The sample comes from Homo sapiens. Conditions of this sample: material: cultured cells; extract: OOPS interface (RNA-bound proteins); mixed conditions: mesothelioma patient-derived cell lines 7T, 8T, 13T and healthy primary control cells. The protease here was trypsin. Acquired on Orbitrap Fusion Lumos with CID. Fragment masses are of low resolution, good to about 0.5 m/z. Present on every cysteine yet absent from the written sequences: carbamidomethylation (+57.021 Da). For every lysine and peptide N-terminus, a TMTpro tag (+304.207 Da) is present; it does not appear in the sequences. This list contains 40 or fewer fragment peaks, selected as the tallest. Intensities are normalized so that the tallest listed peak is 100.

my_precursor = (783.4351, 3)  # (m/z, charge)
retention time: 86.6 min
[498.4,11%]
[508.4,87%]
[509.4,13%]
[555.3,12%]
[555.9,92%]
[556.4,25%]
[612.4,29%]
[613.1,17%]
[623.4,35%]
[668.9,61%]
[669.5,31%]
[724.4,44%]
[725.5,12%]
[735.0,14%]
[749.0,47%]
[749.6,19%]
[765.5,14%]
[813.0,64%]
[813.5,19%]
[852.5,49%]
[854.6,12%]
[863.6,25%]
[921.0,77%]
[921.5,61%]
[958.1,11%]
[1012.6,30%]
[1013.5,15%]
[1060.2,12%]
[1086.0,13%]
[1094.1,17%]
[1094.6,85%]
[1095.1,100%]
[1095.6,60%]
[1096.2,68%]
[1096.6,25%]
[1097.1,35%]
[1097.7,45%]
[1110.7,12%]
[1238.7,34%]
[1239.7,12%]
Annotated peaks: 508.4 (y2 +GK) | 623.4 (y3 +D) | 724.4 (y4 +T) | 852.5 (y6 +GA) | 1012.6 (y7 +C) | 1238.7 (y9 +LL) | 958.1 (y12++ +KED) | 1110.7 (b4) | 555.9 (b4++) | 612.4 (b5++ +L) | 668.9 (b6++ +L) | 749.0 (b7++ +C) | 813.0 (b9++ +GA) | 863.6 (b10++ +T) | 921.0 (b11++ +D) | 854.6 (b10-H2O++) | 498.4 (b3++ or y7-NH3++) | 509.4 (y2 isotope) | 725.5 (y4 isotope) | 1013.5 (y7 isotope) | 1239.7 (y9 isotope)
Top hit: EKEDLLCGATDGK (99%)
Modifications: only the fixed ones
Elemental formula: C82[13C]21H173N19[15N]6O33S
Calculated monoisotopic mass: 2347.2875 Da
Precursor mass error: -1.7 ppm
Explained intensity: 53%
Bond coverage: 8 of 12
Taxon: Homo sapiens
Precursor neutral mass: 2347.283 Da
Order taken from the database: K2-D4, G8-A9, G12-K13